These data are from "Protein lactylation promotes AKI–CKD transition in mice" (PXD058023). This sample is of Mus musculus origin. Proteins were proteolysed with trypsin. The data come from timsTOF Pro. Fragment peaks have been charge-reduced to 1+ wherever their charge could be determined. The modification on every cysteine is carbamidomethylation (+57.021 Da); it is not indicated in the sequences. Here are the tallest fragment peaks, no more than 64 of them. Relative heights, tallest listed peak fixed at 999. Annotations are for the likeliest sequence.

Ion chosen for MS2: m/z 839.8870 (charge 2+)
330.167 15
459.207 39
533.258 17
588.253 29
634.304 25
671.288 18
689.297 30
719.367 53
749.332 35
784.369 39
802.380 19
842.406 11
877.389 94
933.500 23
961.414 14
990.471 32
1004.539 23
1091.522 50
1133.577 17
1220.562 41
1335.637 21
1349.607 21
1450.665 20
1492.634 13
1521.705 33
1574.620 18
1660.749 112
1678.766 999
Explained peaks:
y4+	533.258
y5+	634.304
y6+	749.332
y7+	877.389
y8+	990.471
y9+	1091.522
y10+	1220.562
y11+	1349.607
b2+	330.167
b3+	459.207
b4+	588.253
b5+	689.297
b6+	802.380
b5-H2O+	671.288
b6-H2O+	784.369
precursor+	1678.766
Call: DK[+86.0368]EETIQDTQEEK
How sure: highly likely
Modifications: hydroxyisobutyrylation on K2
Molecular formula: C68H111N17O32
Calculated monoisotopic mass: 1677.7581 Da
Precursor mass error: +0.8 ppm
Bonds covered: 8 of 12
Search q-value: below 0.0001
From protein: Band 4.1-like protein 2 (Epb41l2, O70318)
Protein's organism: Mus musculus